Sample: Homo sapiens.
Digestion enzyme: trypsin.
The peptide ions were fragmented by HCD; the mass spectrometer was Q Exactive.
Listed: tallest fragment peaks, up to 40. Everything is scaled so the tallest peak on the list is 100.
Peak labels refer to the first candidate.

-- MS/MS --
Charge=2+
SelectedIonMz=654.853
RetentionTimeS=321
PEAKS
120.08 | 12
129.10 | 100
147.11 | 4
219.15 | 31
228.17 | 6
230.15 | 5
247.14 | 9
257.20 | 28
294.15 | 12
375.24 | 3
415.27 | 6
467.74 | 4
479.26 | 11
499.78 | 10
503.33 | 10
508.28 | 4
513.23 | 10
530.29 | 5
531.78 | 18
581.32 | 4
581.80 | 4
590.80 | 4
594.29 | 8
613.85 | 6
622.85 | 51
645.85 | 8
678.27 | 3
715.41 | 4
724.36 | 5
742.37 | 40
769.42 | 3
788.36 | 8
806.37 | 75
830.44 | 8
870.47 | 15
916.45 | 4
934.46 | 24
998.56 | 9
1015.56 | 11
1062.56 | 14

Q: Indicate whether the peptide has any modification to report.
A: Yes. Modification entry: oxidation on M10.

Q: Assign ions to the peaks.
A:
y1 +K 147.11
y2 +M[Oxidation] 294.15
y4 +GK 479.26
y5 +D 594.29
y7 +PD 806.37
y8 +K 934.46
y8++ 467.74
y9 +K 1062.56
y9++ 531.78
y10++ +V 581.32
b2 +FV 247.14
b3 +K 375.24
b4 +K 503.33
b6 +PD 715.41
b7 +D 830.44
b9 +GK 1015.56
b9++ 508.28
b10++ +M[Oxidation] 581.80
y1-H2O 129.10
y2-CH4SO 230.15
y4-CH4SO 415.27
y5-CH4SO 530.29
y7-CH4SO 742.37
y7-H2O 788.36
y8-CH4SO 870.47
y8-H2O 916.45
y9-CH4SO 998.56
y9-CH4SO++ 499.78
a2 219.15
precursor-CH4SO++ 622.85
precursor-H2O++ 645.85
int(VK) 228.17
int(KK) 257.20
int(PDDGK) 513.23
Imm-F 120.08

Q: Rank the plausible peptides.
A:
1. FVKKPDDGKM[Oxidation]K: 0.99

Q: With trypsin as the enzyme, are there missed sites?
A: Uncut after K3 and K9; total 2.

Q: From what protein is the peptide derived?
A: Lactoylglutathione lyase (GLO1, Q04760), residues 149 to 159.

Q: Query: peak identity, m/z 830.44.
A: m/z 830.44 is assigned as b7, that is, the first 7 residues (FVKKPDD), charge 1+.

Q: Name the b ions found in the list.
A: b2, b3, b4, b6, b7, b9 and b10.